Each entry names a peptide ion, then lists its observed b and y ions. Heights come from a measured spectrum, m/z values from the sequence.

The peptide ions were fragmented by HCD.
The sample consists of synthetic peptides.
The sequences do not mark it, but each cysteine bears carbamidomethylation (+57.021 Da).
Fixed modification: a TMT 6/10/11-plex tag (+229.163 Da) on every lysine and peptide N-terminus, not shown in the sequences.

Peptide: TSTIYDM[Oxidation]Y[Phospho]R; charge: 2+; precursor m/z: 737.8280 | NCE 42
add_peak(175.119, 85.0) (y1);
add_peak(331.218, 52.0) (b1);
add_peak(418.149, 40.0) (y2);
add_peak(418.250, 36.0) (b2);
add_peak(519.298, 100.0) (b3);
add_peak(565.184, 10.0) (y3);
add_peak(632.382, 81.0) (b4);
add_peak(680.211, 1.0) (y4);
add_peak(795.445, 22.0) (b5);
add_peak(910.472, 70.0) (b6)

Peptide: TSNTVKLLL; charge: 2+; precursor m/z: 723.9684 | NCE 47
add_peak(245.186, 2.0) (y2);
add_peak(331.218, 53.0) (b1);
add_peak(418.250, 29.0) (b2);
add_peak(532.293, 66.0) (b3);
add_peak(545.337, 75.0) (b6++);
add_peak(601.879, 14.0) (b7++);
add_peak(633.341, 100.0) (b4);
add_peak(658.421, 4.0) (b8++);
add_peak(715.528, 25.0) (y4);
add_peak(732.409, 53.0) (b5);
add_peak(814.596, 5.0) (y5);
add_peak(1116.719, 3.0) (y8)

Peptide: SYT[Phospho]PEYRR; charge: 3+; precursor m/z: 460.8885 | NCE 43
add_peak(166.114, 3.0) (y2++);
add_peak(175.119, 100.0) (y1);
add_peak(247.645, 78.0) (y3++);
add_peak(312.167, 2.0) (y4++);
add_peak(317.202, 71.0) (b1);
add_peak(331.220, 3.0) (y2);
add_peak(360.693, 54.0) (y5++);
add_peak(480.266, 43.0) (b2);
add_peak(494.283, 8.0) (y3);
add_peak(623.326, 6.0) (y4);
add_peak(720.379, 6.0) (y5)

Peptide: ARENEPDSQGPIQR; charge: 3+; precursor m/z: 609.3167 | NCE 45
add_peak(175.119, 86.0) (y1);
add_peak(229.158, 23.0) (b2++);
add_peak(257.161, 5.0) (y4++);
add_peak(285.672, 1.0) (y5++);
add_peak(293.679, 10.0) (b3++);
add_peak(301.207, 19.0) (b1);
add_peak(303.178, 22.0) (y2);
add_peak(350.701, 22.0) (b4++);
add_peak(415.222, 34.0) (b5++);
add_peak(416.262, 9.0) (y3);
add_peak(457.308, 6.0) (b2);
add_peak(463.748, 17.0) (b6++);
add_peak(499.257, 2.0) (y9++);
add_peak(513.314, 28.0) (y4);
add_peak(521.262, 97.0) (b7++);
add_peak(564.778, 30.0) (b8++);
add_peak(570.336, 77.0) (y5);
add_peak(586.351, 8.0) (b3);
add_peak(620.799, 3.0) (y11++);
add_peak(628.807, 30.0) (b9++);
add_peak(657.318, 55.0) (b10++);
add_peak(698.394, 15.0) (y6);
add_peak(700.394, 9.0) (b4);
add_peak(705.844, 4.0) (b11++);
add_peak(785.426, 100.0) (y7);
add_peak(826.416, 3.0) (b13++);
add_peak(829.437, 14.0) (b5);
add_peak(900.453, 25.0) (y8);
add_peak(997.506, 48.0) (y9);
add_peak(1041.516, 20.0) (b7);
add_peak(1126.549, 5.0) (y10);
add_peak(1128.548, 8.0) (b8);
add_peak(1240.592, 7.0) (y11);
add_peak(1256.607, 3.0) (b9);
add_peak(1313.628, 7.0) (b10);
add_peak(1369.634, 3.0) (y12)

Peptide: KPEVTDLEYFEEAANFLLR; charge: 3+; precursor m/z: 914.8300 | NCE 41
add_peak(175.119, 15.0) (y1);
add_peak(288.203, 3.0) (y2);
add_peak(294.218, 7.0) (b1++);
add_peak(401.287, 3.0) (y3);
add_peak(407.265, 24.0) (b3++);
add_peak(456.800, 7.0) (b4++);
add_peak(507.323, 6.0) (b5++);
add_peak(548.355, 3.0) (y4);
add_peak(564.837, 100.0) (b6++);
add_peak(587.428, 21.0) (b1);
add_peak(621.379, 14.0) (b7++);
add_peak(662.398, 3.0) (y5);
add_peak(685.900, 33.0) (b8++);
add_peak(733.436, 5.0) (y6);
add_peak(767.432, 8.0) (b9++);
add_peak(804.473, 14.0) (y7);
add_peak(813.523, 5.0) (b3);
add_peak(840.966, 1.0) (b10++);
add_peak(905.487, 2.0) (b11++);
add_peak(912.592, 2.0) (b4);
add_peak(933.515, 10.0) (y8);
add_peak(970.009, 1.0) (b12++);
add_peak(1013.640, 1.0) (b5);
add_peak(1062.558, 12.0) (y9);
add_peak(1128.667, 8.0) (b6);
add_peak(1209.626, 12.0) (y10);
add_peak(1241.751, 2.0) (b7);
add_peak(1370.793, 3.0) (b8);
add_peak(1372.690, 7.0) (y11);
add_peak(1501.732, 2.0) (y12)

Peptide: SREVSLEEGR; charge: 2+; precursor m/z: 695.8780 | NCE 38
add_peak(175.119, 41.0) (y1);
add_peak(232.140, 100.0) (y2);
add_peak(317.202, 8.0) (b1);
add_peak(361.183, 46.0) (y3);
add_peak(473.303, 12.0) (b2);
add_peak(515.790, 16.0) (b7++);
add_peak(580.311, 13.0) (b8++);
add_peak(608.822, 17.0) (b9++);
add_peak(789.410, 14.0) (y7);
add_peak(918.453, 16.0) (y8);
add_peak(1030.573, 21.0) (b7);
add_peak(1159.616, 23.0) (b8);
add_peak(1216.637, 22.0) (b9)

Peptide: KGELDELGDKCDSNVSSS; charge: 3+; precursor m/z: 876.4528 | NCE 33
add_peak(106.050, 3.0) (y1);
add_peak(193.082, 13.0) (y2);
add_peak(280.114, 6.0) (y3);
add_peak(294.218, 5.0) (b1++);
add_peak(322.728, 2.0) (b2++);
add_peak(379.182, 2.0) (y4);
add_peak(387.250, 24.0) (b3++);
add_peak(443.792, 9.0) (b4++);
add_peak(501.305, 100.0) (b5++);
add_peak(565.827, 47.0) (b6++);
add_peak(587.428, 5.0) (b1);
add_peak(622.369, 24.0) (b7++);
add_peak(650.879, 8.0) (b8++);
add_peak(708.393, 30.0) (b9++);
add_peak(773.492, 4.0) (b3);
add_peak(886.576, 2.0) (b4);
add_peak(887.022, 4.0) (b10++);
add_peak(967.037, 1.0) (b11++);
add_peak(1001.603, 7.0) (b5);
add_peak(1024.551, 6.0) (b12++);
add_peak(1068.067, 2.0) (b13++);
add_peak(1125.088, 10.0) (b14++);
add_peak(1130.646, 3.0) (b6);
add_peak(1174.622, 3.0) (b15++);
add_peak(1212.573, 4.0) (y9);
add_peak(1218.138, 1.0) (b16++);
add_peak(1243.730, 2.0) (b7);
add_peak(1384.621, 2.0) (y11);
add_peak(1415.778, 2.0) (b9)

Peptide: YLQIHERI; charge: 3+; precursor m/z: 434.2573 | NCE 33
add_peak(132.102, 6.0) (y1);
add_peak(277.656, 43.0) (y4++);
add_peak(288.203, 11.0) (y2);
add_peak(334.198, 4.0) (y5++);
add_peak(393.234, 64.0) (b1);
add_peak(417.246, 43.0) (y3);
add_peak(506.318, 74.0) (b2);
add_peak(554.305, 100.0) (y4);
add_peak(634.376, 77.0) (b3);
add_peak(667.389, 30.0) (y5);
add_peak(747.460, 16.0) (b4);
add_peak(795.447, 5.0) (y6)

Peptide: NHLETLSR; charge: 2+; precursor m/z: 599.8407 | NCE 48
add_peak(175.119, 53.0) (y1);
add_peak(262.151, 13.0) (y2);
add_peak(344.213, 53.0) (b1);
add_peak(362.203, 15.0) (b4++);
add_peak(375.235, 7.0) (y3);
add_peak(412.727, 4.0) (b5++);
add_peak(476.283, 25.0) (y4);
add_peak(481.272, 100.0) (b2);
add_peak(594.356, 18.0) (b3);
add_peak(605.325, 10.0) (y5);
add_peak(718.409, 12.0) (y6);
add_peak(723.399, 15.0) (b4);
add_peak(824.446, 4.0) (b5);
add_peak(855.468, 4.0) (y7)

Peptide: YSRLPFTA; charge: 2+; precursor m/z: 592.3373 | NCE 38
add_peak(191.103, 100.0) (y2);
add_peak(338.171, 10.3) (y3);
add_peak(375.229, 27.6) (b4++);
add_peak(393.234, 37.9) (b1);
add_peak(423.755, 20.7) (b5++);
add_peak(435.224, 55.2) (y4);
add_peak(480.266, 20.7) (b2);
add_peak(497.290, 62.0) (b6++);
add_peak(547.813, 62.0) (b7++);
add_peak(548.308, 48.3) (y5);
add_peak(636.367, 27.6) (b3);
add_peak(749.451, 10.3) (b4);
add_peak(791.441, 41.4) (y7);
add_peak(993.572, 6.9) (b6)

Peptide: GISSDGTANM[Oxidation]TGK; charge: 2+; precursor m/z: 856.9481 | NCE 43
add_peak(287.192, 79.0) (b1);
add_peak(376.276, 27.0) (y1);
add_peak(400.276, 50.0) (b2);
add_peak(433.297, 100.0) (y2);
add_peak(487.308, 28.0) (b3);
add_peak(534.345, 37.0) (y3);
add_peak(574.340, 14.0) (b4);
add_peak(689.367, 90.0) (b5);
add_peak(746.388, 18.0) (b6);
add_peak(847.436, 32.0) (b7);
add_peak(918.473, 22.0) (b8);
add_peak(1032.516, 24.0) (b9)

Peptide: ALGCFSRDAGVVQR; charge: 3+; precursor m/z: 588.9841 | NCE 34
add_peak(175.119, 89.0) (y1);
add_peak(301.207, 21.0) (b1);
add_peak(303.178, 7.0) (y2);
add_peak(402.246, 19.0) (y3);
add_peak(414.291, 13.0) (b2);
add_peak(450.754, 3.0) (y8++);
add_peak(471.313, 14.0) (b3);
add_peak(494.270, 5.0) (y9++);
add_peak(501.314, 6.0) (y4);
add_peak(511.276, 22.0) (b7++);
add_peak(558.336, 33.0) (y5);
add_peak(567.804, 4.0) (y10++);
add_peak(568.790, 66.0) (b8++);
add_peak(604.308, 6.0) (b9++);
add_peak(629.373, 64.0) (y6);
add_peak(631.344, 44.0) (b4);
add_peak(632.819, 44.0) (b10++);
add_peak(647.820, 3.0) (y11++);
add_peak(676.330, 15.0) (y12++);
add_peak(682.353, 100.0) (b11++);
add_peak(731.887, 77.0) (b12++);
add_peak(732.872, 35.0) (y13++);
add_peak(744.400, 35.0) (y7);
add_peak(778.412, 13.0) (b5);
add_peak(795.917, 53.0) (b13++);
add_peak(865.444, 7.0) (b6)